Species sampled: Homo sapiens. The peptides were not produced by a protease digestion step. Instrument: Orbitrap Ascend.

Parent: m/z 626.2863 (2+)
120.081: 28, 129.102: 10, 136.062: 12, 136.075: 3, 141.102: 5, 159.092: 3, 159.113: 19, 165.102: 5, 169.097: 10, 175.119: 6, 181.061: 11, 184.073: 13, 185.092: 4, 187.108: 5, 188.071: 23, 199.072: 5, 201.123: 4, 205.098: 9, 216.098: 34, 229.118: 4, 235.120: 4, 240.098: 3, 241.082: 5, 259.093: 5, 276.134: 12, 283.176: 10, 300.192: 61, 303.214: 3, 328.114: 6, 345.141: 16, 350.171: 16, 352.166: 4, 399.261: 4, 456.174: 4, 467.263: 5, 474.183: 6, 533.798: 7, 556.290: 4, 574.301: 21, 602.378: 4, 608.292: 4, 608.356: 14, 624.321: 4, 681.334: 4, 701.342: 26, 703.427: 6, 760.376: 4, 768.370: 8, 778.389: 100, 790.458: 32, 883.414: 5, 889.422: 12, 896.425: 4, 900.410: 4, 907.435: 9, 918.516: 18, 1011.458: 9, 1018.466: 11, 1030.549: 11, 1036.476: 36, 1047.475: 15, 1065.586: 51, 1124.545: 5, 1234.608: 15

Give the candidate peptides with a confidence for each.
SQEEPGKGSFW, almost certain

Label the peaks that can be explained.
120.081 immonium F; 159.092 immonium W; 199.072 b2-NH3; 205.098 y1; 216.098 b2; 283.176 int. PGK; 328.114 b3-NH3; 345.141 b3; 352.166 y2; 456.174 b4-H2O; 474.183 b4; 574.301 int. PGKGSF; 624.321 y5; 681.334 y6; 760.376 y7-H2O; 778.389 y7; 889.422 y8-H2O; 900.410 b9; 907.435 y8; 1018.466 y9-H2O; 1036.476 y9; 1047.475 b10

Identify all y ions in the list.
y1, y2, y5, y6, y7, y8 and y9.

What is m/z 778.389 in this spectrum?
Peak at m/z 778.389, assigned y7: the last 7 residues (PGKGSFW), charge 1+.